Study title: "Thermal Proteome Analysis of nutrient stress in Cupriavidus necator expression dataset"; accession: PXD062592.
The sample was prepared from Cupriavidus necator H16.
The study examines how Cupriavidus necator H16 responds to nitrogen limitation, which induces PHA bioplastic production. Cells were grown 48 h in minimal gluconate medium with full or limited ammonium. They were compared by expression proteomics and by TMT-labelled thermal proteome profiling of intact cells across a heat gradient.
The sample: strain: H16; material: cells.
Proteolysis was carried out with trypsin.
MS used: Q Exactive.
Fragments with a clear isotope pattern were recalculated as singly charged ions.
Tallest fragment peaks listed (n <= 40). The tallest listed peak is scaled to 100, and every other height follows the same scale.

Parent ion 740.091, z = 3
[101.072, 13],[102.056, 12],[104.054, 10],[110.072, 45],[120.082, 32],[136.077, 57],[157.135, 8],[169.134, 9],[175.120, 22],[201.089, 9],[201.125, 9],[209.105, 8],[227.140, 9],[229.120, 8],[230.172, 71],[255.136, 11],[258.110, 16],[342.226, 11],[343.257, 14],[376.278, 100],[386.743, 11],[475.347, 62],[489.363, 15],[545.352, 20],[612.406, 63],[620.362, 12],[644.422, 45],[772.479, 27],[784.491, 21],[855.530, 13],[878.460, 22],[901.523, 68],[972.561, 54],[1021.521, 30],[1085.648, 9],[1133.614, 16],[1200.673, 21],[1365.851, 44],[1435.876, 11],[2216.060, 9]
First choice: [TMT6plex]-ITTVQQ[Deamidated]AIDYATAHVK[TMT6plex]
Confidence: 0.99
Formula: C94[13C]8H166N22[15N]2O30; Monoisotopic mass: 2217.2411 Da; Bond coverage: 14 of 15; Protein: Acyl carrier protein (acpP, Q0K8M2); Protein positions: 63-78; Protein's organism: Cupriavidus necator; Residues whose order the peaks leave open: none
Annotated peaks: 376.278 y_1, 475.347 y_2, 612.406 y_3, 342.226 y_4(2+), 784.491 y_5, 855.530 y_6, 1133.614 y_8, 343.257 b_1, 545.352 b_3, 644.422 b_4, 772.479 b_5, 901.523 b_6, 972.561 b_7, 1085.648 b_8, 1200.673 b_9, 201.089 internal-Q[Deamidated]A, 201.125 internal-TV, 209.105 internal-AH, 229.120 internal-ID, 258.110 internal-QQ[Deamidated], 101.072 Q immonium, 110.072 H immonium, 136.077 Y immonium, 230.172 intact tag